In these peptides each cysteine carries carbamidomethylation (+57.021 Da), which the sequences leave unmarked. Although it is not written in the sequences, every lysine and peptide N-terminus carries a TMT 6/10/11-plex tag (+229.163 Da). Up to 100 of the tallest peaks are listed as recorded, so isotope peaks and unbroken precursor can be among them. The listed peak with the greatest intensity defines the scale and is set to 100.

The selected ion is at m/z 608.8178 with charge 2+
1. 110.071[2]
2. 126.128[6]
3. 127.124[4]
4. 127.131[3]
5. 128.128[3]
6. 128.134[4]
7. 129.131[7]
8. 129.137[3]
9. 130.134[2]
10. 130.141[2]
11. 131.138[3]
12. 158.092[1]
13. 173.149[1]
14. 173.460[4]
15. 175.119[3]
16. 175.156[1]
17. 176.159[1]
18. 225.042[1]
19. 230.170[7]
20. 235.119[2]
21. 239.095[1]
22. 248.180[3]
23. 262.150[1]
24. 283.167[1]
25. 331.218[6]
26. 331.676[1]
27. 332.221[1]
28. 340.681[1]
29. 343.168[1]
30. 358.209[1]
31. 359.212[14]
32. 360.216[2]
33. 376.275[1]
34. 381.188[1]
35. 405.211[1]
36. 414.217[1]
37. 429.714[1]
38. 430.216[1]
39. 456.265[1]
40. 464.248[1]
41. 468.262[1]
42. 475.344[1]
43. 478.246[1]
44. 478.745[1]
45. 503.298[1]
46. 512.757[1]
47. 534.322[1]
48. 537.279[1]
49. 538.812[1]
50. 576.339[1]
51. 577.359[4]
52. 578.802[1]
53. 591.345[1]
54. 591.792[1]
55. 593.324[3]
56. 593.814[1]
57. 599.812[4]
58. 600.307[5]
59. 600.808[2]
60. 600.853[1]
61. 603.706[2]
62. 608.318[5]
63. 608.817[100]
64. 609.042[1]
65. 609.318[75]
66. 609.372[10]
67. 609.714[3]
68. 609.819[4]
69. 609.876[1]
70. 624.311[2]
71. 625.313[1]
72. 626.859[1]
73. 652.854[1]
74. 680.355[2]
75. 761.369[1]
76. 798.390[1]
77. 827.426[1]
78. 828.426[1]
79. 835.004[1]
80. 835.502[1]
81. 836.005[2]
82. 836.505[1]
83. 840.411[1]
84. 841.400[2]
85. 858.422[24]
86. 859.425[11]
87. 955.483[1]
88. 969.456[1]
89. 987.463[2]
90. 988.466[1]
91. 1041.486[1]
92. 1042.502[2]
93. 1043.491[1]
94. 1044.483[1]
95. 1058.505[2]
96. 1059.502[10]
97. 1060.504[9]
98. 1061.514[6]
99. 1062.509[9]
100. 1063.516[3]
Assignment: EPHSFQSR
Posterior probability: 99%
Mods: only the fixed ones; Formula: C50[13C]4H82N15[15N]O16; Theoretical neutral mass: 1215.6199 Da; Mass error: +0.9 ppm; Explained intensity: 76%; Backbone bonds with an ion: 7 of 7; Protein's organism: Homo sapiens; Residues whose order the peaks leave open: none
Marked peaks: immonium H 110.071 | reporter ion 126.128 | reporter ion 127.124 | reporter ion 127.131 | reporter ion 128.128 | reporter ion 128.134 | reporter ion 129.131 | reporter ion 129.137 | reporter ion 130.134 | reporter ion 130.141 | reporter ion 131.138 | y1-NH3 158.092 | y1 175.119 | cleaved tag 230.170 | int(PH) 235.119 | y2 262.150 | a1 331.218 | b4-H2O 2+ 331.676 | a1 M+1 332.221 | b4 2+ 340.681 | b1 359.212 | b1 M+1 360.216 | y6 2+ 381.188 | b5-H2O 2+ 405.211 | b5 2+ 414.217 | y7 2+ 429.714 | y7 2+ M+1 430.216 | b2 456.265 | b6 2+ 478.246 | b6 2+ M+1 478.745 | b7-H2O 2+ 512.757 | y4 537.279 | b3 593.324 | prec-H2O 2+ 599.812 | prec-NH3 2+ 600.307 | prec-NH3 2+ M+1 600.808 | prec 2+ 608.817 | prec 2+ M+1 609.318 | prec 2+ M+2 609.819 | y5 624.311 | y5 M+1 625.313 | b4 680.355 | y6 761.369 | b5 827.426 | b5 M+1 828.426 | y7-H2O 840.411 | y7-NH3 841.400 | y7 858.422 | y7 M+1 859.425 | b6 955.483

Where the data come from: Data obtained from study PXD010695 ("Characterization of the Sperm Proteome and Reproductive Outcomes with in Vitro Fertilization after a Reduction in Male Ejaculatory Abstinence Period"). The sample analysed here came from Homo sapiens. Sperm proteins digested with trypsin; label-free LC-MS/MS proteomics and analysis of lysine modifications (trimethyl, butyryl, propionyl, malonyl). Experimental condition: material: sperm from semen; clinical group: normal. Digestion protease: trypsin. Fragmentation by HCD; spectra measured on Orbitrap Fusion.